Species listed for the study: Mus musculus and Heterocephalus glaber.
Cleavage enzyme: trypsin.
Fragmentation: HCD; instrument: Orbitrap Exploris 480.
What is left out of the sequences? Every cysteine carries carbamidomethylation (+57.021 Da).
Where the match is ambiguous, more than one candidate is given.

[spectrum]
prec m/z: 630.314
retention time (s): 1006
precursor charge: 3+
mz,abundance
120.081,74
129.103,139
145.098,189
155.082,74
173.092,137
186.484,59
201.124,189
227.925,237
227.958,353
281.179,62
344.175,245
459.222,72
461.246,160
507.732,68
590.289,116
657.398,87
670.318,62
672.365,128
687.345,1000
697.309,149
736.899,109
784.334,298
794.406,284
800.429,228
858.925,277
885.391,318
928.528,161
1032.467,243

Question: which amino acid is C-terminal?
Arginine [R].

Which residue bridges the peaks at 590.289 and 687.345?
Between the peaks lies a gap of 97.056, matching proline (P), for which the residue mass is 97.053.

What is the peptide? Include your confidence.
ATEDEASEKKIPEATNR, 0.99

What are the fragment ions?
a2 (145.098), b2-H2O (155.082), b2 (173.092), y6²⁺ (344.175), y4 (461.246), y5 (590.289), y6-NH3 (670.318), y12²⁺ (672.365), y6 (687.345), y13²⁺ (736.899), y14²⁺ (794.406), y7 (800.429), y15²⁺ (858.925), y8 (928.528)

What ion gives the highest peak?
The m/z 687.345 peak is y6, meaning the last 6 residues (PEATNR), charge 1+.

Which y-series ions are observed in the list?
y4, y5, y6, y7, y8, y12, y13, y14 and y15.

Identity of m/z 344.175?
The peak at m/z 344.175 belongs to y6²⁺, i.e. the last 6 residues (PEATNR), charge 2+.